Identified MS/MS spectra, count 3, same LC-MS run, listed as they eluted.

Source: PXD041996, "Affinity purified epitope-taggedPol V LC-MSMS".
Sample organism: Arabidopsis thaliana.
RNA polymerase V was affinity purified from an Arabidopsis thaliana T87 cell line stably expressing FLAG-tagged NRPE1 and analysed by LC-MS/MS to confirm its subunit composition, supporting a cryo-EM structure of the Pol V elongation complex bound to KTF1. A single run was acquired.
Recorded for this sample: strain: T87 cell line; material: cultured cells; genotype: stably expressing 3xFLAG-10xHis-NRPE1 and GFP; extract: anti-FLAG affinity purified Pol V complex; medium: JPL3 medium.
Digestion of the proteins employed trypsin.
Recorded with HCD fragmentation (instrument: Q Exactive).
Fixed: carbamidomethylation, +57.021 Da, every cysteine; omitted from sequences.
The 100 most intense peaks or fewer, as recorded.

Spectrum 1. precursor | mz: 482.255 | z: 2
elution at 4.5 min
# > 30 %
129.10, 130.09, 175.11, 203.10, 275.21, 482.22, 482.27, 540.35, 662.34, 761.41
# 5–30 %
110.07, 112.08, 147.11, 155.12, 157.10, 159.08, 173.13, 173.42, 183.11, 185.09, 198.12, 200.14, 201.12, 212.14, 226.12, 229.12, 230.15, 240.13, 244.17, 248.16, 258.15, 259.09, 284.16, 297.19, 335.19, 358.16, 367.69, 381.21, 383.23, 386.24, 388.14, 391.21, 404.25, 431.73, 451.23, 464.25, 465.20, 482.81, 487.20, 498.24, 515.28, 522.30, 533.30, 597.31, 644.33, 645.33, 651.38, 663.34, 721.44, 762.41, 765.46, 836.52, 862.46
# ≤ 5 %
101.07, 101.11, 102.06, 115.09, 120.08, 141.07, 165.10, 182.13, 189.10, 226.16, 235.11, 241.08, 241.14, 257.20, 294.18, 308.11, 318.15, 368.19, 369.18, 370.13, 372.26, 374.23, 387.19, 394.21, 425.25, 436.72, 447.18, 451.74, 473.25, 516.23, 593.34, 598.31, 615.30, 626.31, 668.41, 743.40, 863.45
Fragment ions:
ion	m/z
y1	147.11
y2	275.21
y3	404.25
y4	533.30
y5	662.34
y6	761.41
y6^2	381.21
y7	862.46
y7^2	431.73
b2	203.10
y1-H2O	129.10
y1-NH3	130.09
y2-H2O	257.20
y3-H2O	386.24
y4-H2O	515.28
y4-H2O^2	258.15
y5-H2O	644.33
y6-H2O	743.40
b2-H2O	185.09
b3-H2O	284.16
a2	175.11
parent-H2O^2	473.25
int(VEE)	358.16
int(EEK-H2O)	369.18
int(EEE-H2O)	370.13
int(EEK)	387.19
int(EEE)	388.14
int(VEEE)	487.20
imm K	101.11
imm E	102.06
y5-H2O 13C	645.33
y5 13C	663.34
y6 13C	762.41
Candidate: TTVEEEKK
Confidence: confident
Calculated mass: 962.4920 Da
Probable second peptide in the scan: KAPQPAKPK (2+), giving b2 200.14, y2 244.17, b3 297.19, y3 372.26, b4 425.25, b5 522.30, y5 540.35, b6 593.34, y6 668.41, b7 721.44, y7 765.46

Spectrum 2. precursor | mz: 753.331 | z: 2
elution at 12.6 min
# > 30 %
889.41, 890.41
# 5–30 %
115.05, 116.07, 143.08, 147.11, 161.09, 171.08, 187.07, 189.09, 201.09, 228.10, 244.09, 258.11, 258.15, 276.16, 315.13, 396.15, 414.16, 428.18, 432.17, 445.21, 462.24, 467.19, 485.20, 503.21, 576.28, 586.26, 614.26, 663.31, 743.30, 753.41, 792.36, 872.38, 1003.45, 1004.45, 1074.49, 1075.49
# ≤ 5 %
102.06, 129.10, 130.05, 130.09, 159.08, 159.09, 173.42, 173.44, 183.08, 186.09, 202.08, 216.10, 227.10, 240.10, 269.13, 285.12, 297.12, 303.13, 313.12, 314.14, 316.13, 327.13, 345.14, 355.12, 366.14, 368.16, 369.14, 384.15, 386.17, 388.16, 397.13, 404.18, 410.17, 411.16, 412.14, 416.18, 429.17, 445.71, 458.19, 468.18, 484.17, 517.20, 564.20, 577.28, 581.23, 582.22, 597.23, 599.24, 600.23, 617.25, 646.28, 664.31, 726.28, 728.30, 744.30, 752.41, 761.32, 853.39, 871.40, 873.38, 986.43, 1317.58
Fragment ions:
ion	m/z
y1	147.11
y2	276.16
y3	462.24
y4	576.28
y5	663.31
y6	792.36
y7	889.41
y7^2	445.21
y8	1003.45
y9	1074.49
y12	1317.58
b2	189.09
b4	303.13
b5	432.17
b6	503.21
b7	617.25
y1-H2O	129.10
y1-NH3	130.09
y2-H2O	258.15
y5-NH3	646.28
y7-H2O	871.40
y7-NH3	872.38
y8-NH3	986.43
b2-H2O	171.08
b3-H2O	228.10
b4-H2O	285.12
b5-H2O	414.16
b6-H2O	485.20
b7-H2O	599.24
b7-NH3	600.23
a2	161.09
a5	404.18
int(GG)	115.05
int(TG)	159.08
int(EA-H2O)	183.08
int(AN)	186.09
int(GE)	187.07
int(EA)	201.09
int(SN)	202.08
int(TGG)	216.10
int(PE)	227.10
int(GEA-H2O)	240.10
int(GGE)	244.09
int(GEA)	258.11
int(EAN-H2O)	297.12
int(PES)	314.14
int(EAN)	315.13
int(WE)	316.13
int(TGGE)	345.14
int(SNW)	388.16
int(NPES)	428.18
int(PESNW)	614.26
int(PESNWE)	743.30
imm E	102.06
imm W	159.09
y7^2 13C	445.71
y4 13C	577.28
y5 13C	664.31
int(PESNWE) 13C	744.30
y7-NH3 13C	873.38
y7 13C	890.41
y8 13C	1004.45
y9 13C	1075.49
Candidate: STGGEANPESNWEK
Confidence: confident
Calculated mass: 1504.6430 Da

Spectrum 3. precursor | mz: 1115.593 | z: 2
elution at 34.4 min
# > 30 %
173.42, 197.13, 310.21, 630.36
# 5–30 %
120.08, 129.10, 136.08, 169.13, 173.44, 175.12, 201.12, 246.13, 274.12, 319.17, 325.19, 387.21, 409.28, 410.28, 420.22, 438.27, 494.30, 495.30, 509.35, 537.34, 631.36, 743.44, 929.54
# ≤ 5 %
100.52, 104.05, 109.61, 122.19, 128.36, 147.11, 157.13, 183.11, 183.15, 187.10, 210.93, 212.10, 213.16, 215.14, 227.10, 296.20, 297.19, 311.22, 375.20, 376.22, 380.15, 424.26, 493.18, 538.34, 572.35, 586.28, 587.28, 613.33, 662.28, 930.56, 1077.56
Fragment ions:
ion	m/z
y1	175.12
y3	319.17
y4	420.22
y6	630.36
y7	743.44
y9	929.54
b4	325.19
b5	424.26
b6	537.34
y6-NH3	613.33
a4	297.19
a6	509.35
int(VPV)	296.20
int(PVL)	310.21
int(LVY)	376.22
int(VPVL)	409.28
int(PVLVY)	572.35
imm Y	136.08
int(PVL) 13C	311.22
int(VPVL) 13C	410.28
b6 13C	538.34
y6 13C	631.36
Candidate: AGVPVLVYSGDQDSVIPLTGSR
Confidence: probable
Calculated mass: 2229.1641 Da